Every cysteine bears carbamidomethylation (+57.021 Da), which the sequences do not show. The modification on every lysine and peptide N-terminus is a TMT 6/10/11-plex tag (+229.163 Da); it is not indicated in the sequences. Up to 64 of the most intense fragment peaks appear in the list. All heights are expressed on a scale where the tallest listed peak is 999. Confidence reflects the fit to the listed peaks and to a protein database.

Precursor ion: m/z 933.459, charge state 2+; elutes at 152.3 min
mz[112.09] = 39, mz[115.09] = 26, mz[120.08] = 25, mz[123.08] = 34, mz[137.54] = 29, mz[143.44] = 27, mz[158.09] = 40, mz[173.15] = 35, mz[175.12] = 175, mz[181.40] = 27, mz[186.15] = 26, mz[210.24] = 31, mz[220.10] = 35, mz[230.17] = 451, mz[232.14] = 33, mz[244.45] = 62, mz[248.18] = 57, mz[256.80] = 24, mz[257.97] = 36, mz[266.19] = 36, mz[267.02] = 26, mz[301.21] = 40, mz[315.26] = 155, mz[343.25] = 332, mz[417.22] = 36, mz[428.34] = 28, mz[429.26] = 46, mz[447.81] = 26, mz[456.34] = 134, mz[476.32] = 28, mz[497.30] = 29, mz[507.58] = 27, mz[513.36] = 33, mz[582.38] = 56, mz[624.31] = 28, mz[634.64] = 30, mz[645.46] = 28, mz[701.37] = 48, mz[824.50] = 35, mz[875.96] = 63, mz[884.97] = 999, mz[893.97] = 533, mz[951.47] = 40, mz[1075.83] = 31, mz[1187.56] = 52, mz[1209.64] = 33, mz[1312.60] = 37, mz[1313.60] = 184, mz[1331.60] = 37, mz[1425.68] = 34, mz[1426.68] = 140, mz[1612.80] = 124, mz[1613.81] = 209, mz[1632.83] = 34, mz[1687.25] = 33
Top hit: LLGS[+79.9663]GGGAGGEAAAAQGGR
Estimated confidence: 99%
Molecular formula: C70[13C]4H126N24[15N]O29P | Monoisotopic mass: 1864.8995 Da | Intensity explained: 33% | Bonds covered: 7 of 18 | Precursor neutral mass: 1864.903 Da | Residues the ladder does not order: S4-E11, Q16-G17
Peak assignments:
* 175.12 = y1
* 232.14 = y2
* 417.22 = y4
* 701.37 = y8
* 343.25 = b1
* 456.34 = b2
* 513.36 = b3
* 158.09 = y1-NH3
* 1312.60 = y17-H3PO4
* 1425.68 = y18-H3PO4
* 582.38 = b4-H3PO4
* 1209.64 = b13-H3PO4
* 315.26 = a1
* 428.34 = a2
* 112.09 = R-NH3 immonium
* 230.17 = intact tag

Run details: Sample: Chlamydomonas reinhardtii. The peptides result from digestion with trypsin. Fragmentation used: HCD.